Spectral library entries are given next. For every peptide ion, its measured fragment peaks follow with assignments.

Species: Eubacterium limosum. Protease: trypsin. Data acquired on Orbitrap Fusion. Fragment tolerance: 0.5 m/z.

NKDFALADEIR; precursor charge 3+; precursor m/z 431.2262
143.14	9	?
171.12	10	?
175.14	4	y(1)
187.25	3	?
260.24	7	?
266.56	6	?
274.72	7	?
286.26	3	?
288.40	20	?
289.18	5	?
293.28	4	?
302.29	64	y(5)++
316.18	8	?
331.37	12	?
336.67	4	?
338.82	7	?
345.32	62	b(6)++
358.72	33	y(6)++
359.33	12	?
366.82	14	?
371.44	7	?
372.33	14	?
380.85	100	b(7)++
381.85	7	?
395.92	4	?
399.32	4	?
405.26	5	?
409.05	5	?
413.19	8	?
413.99	7	?
415.12	5	?
415.89	4	?
417.26	18	y(3)
419.33	9	?
420.77	20	?
421.96	71	?
422.78	29	?
424.90	13	?
438.46	8	?
462.32	6	?
502.91	14	b(9)++
505.26	4	b(4)
514.35	4	?
532.30	89	y(4)
533.28	19	y(4) iso1
545.36	12	?
546.47	5	?
559.31	6	?
567.59	4	?
573.27	4	?
575.39	8	?
576.27	50	b(5)
577.26	17	b(5) iso1
601.35	4	?
603.35	62	y(5)
604.27	15	y(5) iso1
631.36	4	?
632.40	6	?
647.31	5	?
676.28	4	?
689.42	36	b(6)
690.41	48	?
691.36	15	?
716.41	6	y(6)
Assignment confidence: 0.99

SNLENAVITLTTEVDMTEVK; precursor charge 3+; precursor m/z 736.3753
357.25	9	y(3)-H2O
375.22	30	y(3)
476.32	17	y(4)
519.46	15	b(10)-H2O++
528.33	12	b(10)++
529.34	18	?
578.84	14	b(11)++
607.50	11	?
611.74	8	?
620.55	21	b(12)-H2O++
629.05	7	?
676.42	8	?
683.94	19	y(12)++
685.02	25	b(13)-H2O++
687.14	8	?
694.36	8	?
710.06	7	?
711.34	15	b(7)-NH3
716.31	11	?
718.60	13	?
719.39	8	?
722.34	33	y(6)
723.43	9	y(6) iso1
724.70	100	?
727.06	12	?
728.43	16	b(7)
760.40	16	?
821.37	27	y(7)
822.50	14	y(7) iso1
823.43	9	?
824.44	10	b(8)-NH3
841.44	29	b(8)
842.40	11	b(8) iso1
854.87	15	?
866.62	15	b(16)++
867.47	9	?
873.62	9	?
891.57	8	?
907.91	8	?
908.87	18	?
909.83	8	?
914.69	9	?
915.65	9	?
917.14	43	b(17)++
918.07	11	?
921.18	64	?
925.69	10	?
938.19	8	y(17)-H2O++
942.59	11	b(9)
950.52	18	y(8)
951.54	7	y(8) iso1
972.76	13	?
981.71	8	b(18)++
984.50	18	?
985.23	11	?
994.70	14	?
1003.66	8	y(18)++
1031.30	43	b(19)++
1032.08	17	?
1051.53	12	y(9)
1055.59	13	b(10)
1056.68	10	b(10) iso1
1057.64	10	?
1152.58	16	y(10)
Assignment confidence: 0.99

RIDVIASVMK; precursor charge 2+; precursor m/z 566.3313
246.19	1	?
260.26	3	y(2)-H2O
278.16	8	y(2)
298.41	1	?
324.22	3	?
363.56	2	?
369.30	2	?
377.29	3	y(3)
385.30	3	b(3)
386.42	1	b(3) iso1
388.25	3	?
418.05	2	?
429.12	1	?
464.35	1	?
479.77	2	?
505.33	2	?
513.02	1	?
514.03	2	?
531.49	100	?
532.29	6	?
533.83	2	?
535.30	3	y(5)
535.94	2	?
539.55	8	?
544.65	2	?
549.02	1	?
557.14	3	?
558.11	6	?
560.46	1	?
597.54	3	b(5)
615.95	2	?
633.75	1	?
638.74	1	?
648.47	1	?
668.39	4	b(6)
669.47	1	b(6) iso1
684.75	2	?
687.56	7	?
712.63	1	?
714.48	1	?
737.46	10	b(7)-H2O
738.60	2	b(7)-H2O iso1
747.38	10	y(7)
748.19	1	y(7) iso1
755.43	6	b(7)
756.50	2	b(7) iso1
780.34	2	?
789.61	3	?
790.41	1	?
795.51	4	?
796.46	1	?
824.51	2	?
826.49	1	?
836.82	3	?
837.59	1	?
853.80	2	?
854.62	17	b(8)
855.49	4	b(8) iso1
903.65	2	?
908.59	1	?
985.62	14	b(9)
986.61	7	b(9) iso1
1003.72	3	?
1004.57	2	?
Assignment confidence: 0.99

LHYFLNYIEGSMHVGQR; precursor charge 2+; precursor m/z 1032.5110
360.23	20	y(3)
361.06	7	y(3) iso1
414.31	34	b(3)
459.31	14	y(4)
476.19	11	?
561.30	18	b(4)
596.33	33	y(5)
597.28	8	y(5) iso1
646.52	7	a(5)
674.45	25	b(5)
727.47	33	y(6)
752.38	8	y(13)++
788.42	17	b(6)
789.65	7	?
814.53	17	y(7)
815.39	6	y(7) iso1
871.48	100	y(8)
872.39	24	y(8) iso1
898.58	13	y(15)-H2O++
907.40	55	y(15)++
908.02	43	?
934.54	10	b(7)-NH3
951.52	60	b(7)
952.57	9	b(7) iso1
976.31	31	y(16)++
982.41	7	y(9)-H2O
997.31	7	?
1000.56	73	y(9)
1001.46	22	y(9) iso1
1002.86	14	?
1005.48	12	?
1009.59	7	?
1014.91	19	?
1015.67	8	?
1023.85	66	precursor-H2O++
1024.63	14	?
1047.66	8	b(8)-NH3
1064.60	55	b(8)
1065.66	13	b(8) iso1
1113.61	73	y(10)
1114.64	17	y(10) iso1
1176.74	9	b(9)-NH3
1193.67	41	b(9)
1194.67	23	b(9) iso1
1250.73	15	b(10)
1259.69	7	y(11)-NH3
1276.79	52	y(11)
1277.89	16	y(11) iso1
1337.75	23	b(11)
1338.72	7	b(11) iso1
1356.62	7	?
1390.75	73	y(12)
1391.79	23	y(12) iso1
1450.82	8	b(12)-H2O
1503.83	46	y(13)
1504.81	26	y(13) iso1
1605.76	26	b(13)
1650.88	54	y(14)
1651.97	35	y(14) iso1
1704.98	48	b(14)
1705.96	16	b(14) iso1
1814.06	25	y(15)
1814.86	9	y(15) iso1
1890.07	12	b(16)
Assignment confidence: 0.99

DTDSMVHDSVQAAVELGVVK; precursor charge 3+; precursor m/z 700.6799
246.13	6	y(2)
345.27	13	y(3)
357.22	5	?
402.29	26	y(4)
403.28	5	y(4) iso1
498.54	9	?
507.33	9	y(10)++
515.41	16	y(5)
530.43	4	?
535.29	8	b(10)-H2O++
544.46	5	b(10)++
599.21	5	?
608.25	26	b(11)++
608.97	23	?
635.00	16	b(12)-H2O++
643.77	34	b(12)++
644.42	64	y(6)
645.48	10	y(6) iso1
648.27	7	?
670.32	20	b(13)-H2O++
670.98	16	?
679.52	100	b(13)++
680.39	13	?
720.12	8	?
729.06	36	b(14)++
729.90	6	?
743.50	58	y(7)
744.53	20	y(7) iso1
757.20	6	?
758.10	8	?
784.59	5	?
793.56	35	b(15)++
809.03	6	?
814.53	29	y(8)
815.54	8	y(8) iso1
822.17	25	?
823.07	11	?
840.70	5	?
841.45	4	?
850.12	36	b(16)++
851.01	7	?
857.32	28	?
858.11	37	?
859.01	11	?
866.48	5	?
869.75	6	?
878.61	44	b(17)++
879.45	10	?
883.47	7	?
884.48	7	?
885.57	24	y(9)
886.62	8	y(9) iso1
914.25	9	?
928.20	35	b(18)++
929.18	7	?
930.16	8	?
931.00	14	?
942.73	5	y(18)++
971.83	29	?
972.64	16	?
977.73	39	b(19)++
978.53	11	?
1013.62	5	y(10)
1087.47	8	b(10)
Assignment confidence: 0.99

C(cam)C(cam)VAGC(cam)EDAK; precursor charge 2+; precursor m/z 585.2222
178.12	9	?
200.02	2	?
218.15	5	y(2)
304.05	3	?
311.15	2	?
312.10	4	?
316.21	2	y(3)-NH3
321.23	16	b(2)
322.16	4	?
329.26	10	?
330.21	3	?
392.07	5	?
420.17	33	b(3)
421.07	4	b(3) iso1
462.16	2	y(4)
474.84	4	?
477.16	4	?
491.19	13	b(4)
492.12	8	?
522.27	4	?
526.98	5	?
527.95	3	?
535.74	2	?
538.85	5	?
540.01	2	?
540.98	2	?
545.60	3	?
547.30	3	?
548.87	6	?
549.67	8	?
551.48	2	?
552.66	5	?
553.57	6	?
554.28	2	?
555.82	12	?
558.18	2	?
558.80	8	?
561.83	9	?
562.87	9	?
564.87	11	?
566.15	18	?
567.06	49	?
567.93	23	?
568.55	4	?
569.57	4	?
572.12	10	?
573.53	7	?
575.00	9	?
576.30	100	precursor-H2O++
578.37	4	?
622.23	6	y(5)
679.31	36	y(6)
680.11	9	y(6) iso1
680.74	8	?
708.14	3	?
713.13	3	?
750.27	58	y(7)
751.38	30	y(7) iso1
849.43	44	y(8)
850.44	16	y(8) iso1
952.37	6	b(8)
953.47	7	?
985.47	2	?
1023.37	5	b(9)
Assignment confidence: 0.99